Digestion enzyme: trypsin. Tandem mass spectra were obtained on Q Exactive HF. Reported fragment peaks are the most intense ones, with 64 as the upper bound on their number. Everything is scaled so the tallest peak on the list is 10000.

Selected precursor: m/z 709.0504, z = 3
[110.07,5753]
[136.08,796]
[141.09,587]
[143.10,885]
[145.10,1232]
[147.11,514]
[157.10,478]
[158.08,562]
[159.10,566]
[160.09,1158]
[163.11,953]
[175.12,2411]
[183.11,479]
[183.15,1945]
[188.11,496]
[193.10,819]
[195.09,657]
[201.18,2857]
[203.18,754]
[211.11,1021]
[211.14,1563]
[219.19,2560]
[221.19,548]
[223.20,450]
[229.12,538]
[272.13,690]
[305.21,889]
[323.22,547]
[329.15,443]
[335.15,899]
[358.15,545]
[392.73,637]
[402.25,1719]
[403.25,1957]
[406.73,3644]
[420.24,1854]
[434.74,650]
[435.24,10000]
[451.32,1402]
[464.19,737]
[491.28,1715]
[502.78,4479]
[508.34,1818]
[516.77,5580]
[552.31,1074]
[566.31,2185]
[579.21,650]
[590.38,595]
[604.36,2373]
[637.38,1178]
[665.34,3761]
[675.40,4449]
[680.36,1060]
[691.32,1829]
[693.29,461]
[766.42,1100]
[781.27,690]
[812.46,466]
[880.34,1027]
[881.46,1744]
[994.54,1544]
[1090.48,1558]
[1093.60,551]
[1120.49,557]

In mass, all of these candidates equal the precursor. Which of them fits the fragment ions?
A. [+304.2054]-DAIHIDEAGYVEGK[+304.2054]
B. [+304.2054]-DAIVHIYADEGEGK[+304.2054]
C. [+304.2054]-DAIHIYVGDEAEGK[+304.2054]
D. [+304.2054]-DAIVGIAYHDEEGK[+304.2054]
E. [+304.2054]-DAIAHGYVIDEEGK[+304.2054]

[+304.2054]-DAIAHGYVIDEEGK[+304.2054], choice E.

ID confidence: confident, 99%
Peak assignments:
451.32  y1
508.34  y2
637.38  y3
766.42  y4
994.54  y6
1093.60  y7
420.24  b1
491.28  b2
604.36  b3
675.40  b4
812.46  b5
406.73  b5^2
435.24  b6^2
516.77  b7^2
566.31  b8^2
680.36  b10^2
195.09  HG internal
229.12  ID internal
110.07  imm H
136.08  imm Y